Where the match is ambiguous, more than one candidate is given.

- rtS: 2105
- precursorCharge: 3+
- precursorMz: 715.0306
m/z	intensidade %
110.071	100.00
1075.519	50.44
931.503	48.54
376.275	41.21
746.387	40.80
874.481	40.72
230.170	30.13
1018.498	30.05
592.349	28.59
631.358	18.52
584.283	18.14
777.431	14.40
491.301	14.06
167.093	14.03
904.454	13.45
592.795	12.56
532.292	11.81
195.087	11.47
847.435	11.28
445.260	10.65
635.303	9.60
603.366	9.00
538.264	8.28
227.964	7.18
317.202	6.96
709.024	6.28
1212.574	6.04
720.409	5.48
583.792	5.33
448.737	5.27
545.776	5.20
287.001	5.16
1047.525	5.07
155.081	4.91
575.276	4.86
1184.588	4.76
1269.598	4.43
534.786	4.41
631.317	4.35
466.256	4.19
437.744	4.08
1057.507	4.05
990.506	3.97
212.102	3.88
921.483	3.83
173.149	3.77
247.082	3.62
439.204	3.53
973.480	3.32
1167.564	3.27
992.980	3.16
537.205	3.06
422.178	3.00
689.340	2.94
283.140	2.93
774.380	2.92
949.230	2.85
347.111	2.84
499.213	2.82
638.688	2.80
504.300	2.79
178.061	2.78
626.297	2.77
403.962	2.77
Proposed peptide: (tmt)-SQSVDTGNGHGPGQTDK(tmt)
Confidence: 99%
Runners-up: n/a
Modified residues: a TMT 6/10/11-plex tag on the N-terminus and a TMT 6/10/11-plex tag on K17
Calculated monoisotopic mass: 2142.0707 Da
Share of listed intensity explained: 83%
Cleavages seen: 16 of 16
Protein: Rap GTPase activating protein 1, isoform H (RapGAP1, A8DYW8)
Location: 703-719
Organism: Drosophila melanogaster
Neutral mass: 2142.070 Da
Identified fragments:
y1 376.28
y2 491.30
y3 592.35
y4 720.41
y5 777.43
y6 874.48
y6++ 437.74
y7 931.50
y7++ 466.26
y8++ 534.79
b1 317.20
b2 445.26
b3 532.29
b4 631.36
b5 746.39
b6 847.44
b7 904.45
b8 1018.50
b9 1075.52
b10 1212.57
b11 1269.60
b11++ 635.30
b9-H2O 1057.51
b11-H2O++ 626.30
a3 504.30
a4 603.37
a8 990.51
a9 1047.53
a10 1184.59
prec-H2O+++ 709.02
GP internal 155.08
GH-CO internal 167.09
GH internal 195.09
GPG internal 212.10
PGQ internal 283.14
PGQTD internal 499.21
imm. H 110.07
whole tag 230.17

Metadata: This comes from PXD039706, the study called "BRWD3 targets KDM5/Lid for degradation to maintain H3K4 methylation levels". This one is from Drosophila melanogaster. Sample details: material: embryos; time: 18-24 h after egg laying; extract: anti-HA immunoprecipitation; mixed conditions: BRWD3-HA IP and Oregon-R control IP, 3 replicates each. Enzymatic digestion was performed using trypsin. Acquisition: HCD on Orbitrap Fusion.